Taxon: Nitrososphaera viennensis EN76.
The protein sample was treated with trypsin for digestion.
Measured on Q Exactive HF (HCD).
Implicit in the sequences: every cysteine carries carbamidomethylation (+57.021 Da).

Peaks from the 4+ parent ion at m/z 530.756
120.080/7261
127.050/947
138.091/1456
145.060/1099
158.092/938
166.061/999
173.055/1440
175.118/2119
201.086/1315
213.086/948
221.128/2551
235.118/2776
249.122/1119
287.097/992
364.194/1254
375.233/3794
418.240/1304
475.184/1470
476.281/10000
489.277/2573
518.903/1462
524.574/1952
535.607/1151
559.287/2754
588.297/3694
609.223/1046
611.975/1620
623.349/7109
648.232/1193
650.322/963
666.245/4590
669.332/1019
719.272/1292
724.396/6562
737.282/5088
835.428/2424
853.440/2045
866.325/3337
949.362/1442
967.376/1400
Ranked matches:
1. N(deam)GNASAGGHEVVAVETHAVSGR, probability 70%
Labelled peaks:
120.080/7261 ?
127.050/947 ?
138.091/1456 ?
145.060/1099 a2
158.092/938 y1-NH3
166.061/999 ?
173.055/1440 b2
175.118/2119 y1
201.086/1315 ?
213.086/948 ?
221.128/2551 ?
235.118/2776 ?
249.122/1119 ?
287.097/992 b3
364.194/1254 y7++
375.233/3794 ?
418.240/1304 y4
475.184/1470 ?
476.281/10000 ?
489.277/2573 y5
518.903/1462 ?
524.574/1952 ?
535.607/1151 y16+++
559.287/2754 y17+++
588.297/3694 y18+++
609.223/1046 ?
611.975/1620 y19+++
623.349/7109 ?
648.232/1193 ?
650.322/963 ?
666.245/4590 ?
669.332/1019 ?
719.272/1292 ?
724.396/6562 ?
737.282/5088 ?
835.428/2424 ?
853.440/2045 ?
866.325/3337 ?
949.362/1442 ?
967.376/1400 ?